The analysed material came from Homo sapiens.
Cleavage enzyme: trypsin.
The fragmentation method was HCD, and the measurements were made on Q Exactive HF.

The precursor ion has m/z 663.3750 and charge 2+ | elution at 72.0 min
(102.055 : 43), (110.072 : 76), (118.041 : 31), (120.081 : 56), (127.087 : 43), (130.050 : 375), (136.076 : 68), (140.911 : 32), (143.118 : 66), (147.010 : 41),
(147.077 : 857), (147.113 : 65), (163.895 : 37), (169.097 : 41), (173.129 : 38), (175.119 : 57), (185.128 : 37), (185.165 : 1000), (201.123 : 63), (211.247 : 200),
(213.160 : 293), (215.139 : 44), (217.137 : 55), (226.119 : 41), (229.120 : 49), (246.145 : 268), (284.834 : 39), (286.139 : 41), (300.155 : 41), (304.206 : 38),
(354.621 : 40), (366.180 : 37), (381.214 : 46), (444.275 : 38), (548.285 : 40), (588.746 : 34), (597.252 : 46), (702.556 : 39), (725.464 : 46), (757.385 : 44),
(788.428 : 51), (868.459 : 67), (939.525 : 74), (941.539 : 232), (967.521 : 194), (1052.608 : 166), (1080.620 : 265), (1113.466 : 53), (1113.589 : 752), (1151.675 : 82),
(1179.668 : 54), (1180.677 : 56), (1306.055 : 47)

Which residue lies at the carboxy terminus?
That is glutamine (Q).

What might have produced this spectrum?
VLGDSERPLLVQ
Posterior probability: 99%

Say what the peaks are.
102.055 E immonium
130.050 y1-17
147.077 y1
185.165 a2
213.160 b2
229.120 y2-17
246.145 y2
286.139 internal LGD
725.464 y6
757.385 b7
939.525 a9
941.539 y8
967.521 b9
1113.589 y10
1151.675 a11
1179.668 b11
1180.677 b11 M+1

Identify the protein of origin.
Ras-interacting protein 1 (RASIP1, Q5U651), residues 228 to 239.

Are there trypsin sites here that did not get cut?
None were missed.